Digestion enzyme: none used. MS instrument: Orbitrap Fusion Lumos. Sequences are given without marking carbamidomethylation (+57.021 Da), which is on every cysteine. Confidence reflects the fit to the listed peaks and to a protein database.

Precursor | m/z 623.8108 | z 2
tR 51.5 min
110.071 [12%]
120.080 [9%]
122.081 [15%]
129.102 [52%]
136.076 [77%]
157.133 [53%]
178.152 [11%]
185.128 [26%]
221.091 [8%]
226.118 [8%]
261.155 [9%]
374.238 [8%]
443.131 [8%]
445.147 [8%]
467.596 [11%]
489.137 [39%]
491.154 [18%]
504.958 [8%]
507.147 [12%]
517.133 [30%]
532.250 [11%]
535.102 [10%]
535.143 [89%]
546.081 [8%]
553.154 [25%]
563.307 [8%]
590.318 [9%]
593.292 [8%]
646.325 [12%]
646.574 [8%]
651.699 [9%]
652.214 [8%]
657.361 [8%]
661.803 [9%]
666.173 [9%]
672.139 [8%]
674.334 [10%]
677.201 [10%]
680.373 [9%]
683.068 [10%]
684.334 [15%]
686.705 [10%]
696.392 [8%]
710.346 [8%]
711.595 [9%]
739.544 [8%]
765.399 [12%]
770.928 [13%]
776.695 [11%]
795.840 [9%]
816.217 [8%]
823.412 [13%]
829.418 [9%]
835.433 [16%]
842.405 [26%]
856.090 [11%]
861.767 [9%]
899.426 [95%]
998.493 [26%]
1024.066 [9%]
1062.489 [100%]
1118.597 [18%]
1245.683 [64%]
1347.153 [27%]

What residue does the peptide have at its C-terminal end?
Lysine (K).

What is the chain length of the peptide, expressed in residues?
11 residues in total.

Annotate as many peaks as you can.
261.155 y2 +NK, 374.238 y3 +L, 684.334 y5 +YM[Oxidation], 842.405 y7 +GT, 899.426 y8 +G, 1062.489 y9 +Y, 185.128 b2 +AI, 129.102 y1-18, 835.433 y8-64, 998.493 y9-64, 157.133 a2, 136.076 imm. Y

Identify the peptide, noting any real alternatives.
AIYGGTYM[Oxidation]LNK
Certainty: 99%

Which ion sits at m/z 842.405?
The signal at m/z 842.405 is annotated y7: the last 7 residues (GTYMLNK), charge 1+.